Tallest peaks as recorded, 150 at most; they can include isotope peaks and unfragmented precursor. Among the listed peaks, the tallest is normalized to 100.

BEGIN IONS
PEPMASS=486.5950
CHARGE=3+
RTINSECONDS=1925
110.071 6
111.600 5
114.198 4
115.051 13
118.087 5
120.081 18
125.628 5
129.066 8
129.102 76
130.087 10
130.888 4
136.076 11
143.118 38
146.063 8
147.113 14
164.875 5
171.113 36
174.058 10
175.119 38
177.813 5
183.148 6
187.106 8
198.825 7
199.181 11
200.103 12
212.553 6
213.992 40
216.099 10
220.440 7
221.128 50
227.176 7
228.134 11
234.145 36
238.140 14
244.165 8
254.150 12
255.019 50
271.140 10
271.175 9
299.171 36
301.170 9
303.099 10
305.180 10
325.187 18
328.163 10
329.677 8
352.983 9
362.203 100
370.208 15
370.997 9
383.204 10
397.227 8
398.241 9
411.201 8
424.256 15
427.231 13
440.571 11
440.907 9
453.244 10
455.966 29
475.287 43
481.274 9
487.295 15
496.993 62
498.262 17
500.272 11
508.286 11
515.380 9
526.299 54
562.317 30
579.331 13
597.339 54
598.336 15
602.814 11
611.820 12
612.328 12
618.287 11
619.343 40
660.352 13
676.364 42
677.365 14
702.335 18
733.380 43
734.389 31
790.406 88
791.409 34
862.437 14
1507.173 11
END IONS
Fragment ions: internal-GG = 115.051, internal-AG = 129.066, y1-H2O+ = 129.102, y1-NH3+ = 130.087, a2+ = 143.118, y1+ = 147.113, b2+ = 171.113, internal-AAG = 200.103, internal-GAS = 216.099, internal-AGV = 228.134, y2+ = 234.145, internal-AGAA = 271.140, a4+ = 271.175, b4+ = 299.171, y7-H2O++ = 301.170, y3+ = 305.180, y8-H2O++ = 329.677, y4+ = 362.203, b5+ = 398.241, y5+ = 475.287, b7-H2O+ = 508.286, b7+ = 526.299, y6+ = 562.317, b8-H2O+ = 579.331, b8+ = 597.339, y7+ = 619.343, y8+ = 676.364, y8+ isotope = 677.365, y9+ = 733.380, y9+ isotope = 734.389, y10+ = 790.406, y10+ isotope = 791.409
Interpretation: VAAGVAGAAGGGGSIGASK
Probability correct: 99%
Chemical formula: C60H104N20O22
Calculated mass: 1456.7634 Da
Error: -0.2 ppm
Share of listed intensity explained: 55%
Backbone bonds with an ion: 15 of 18
Protein: Chromobox protein homolog 6 (CBX6, O95503)
Position in protein: 394-412
Observed mass: 1456.763 Da

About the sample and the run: The sample derives from Homo sapiens. The peptides come from proteins digested with trypsin. The experiment used HCD for fragmentation.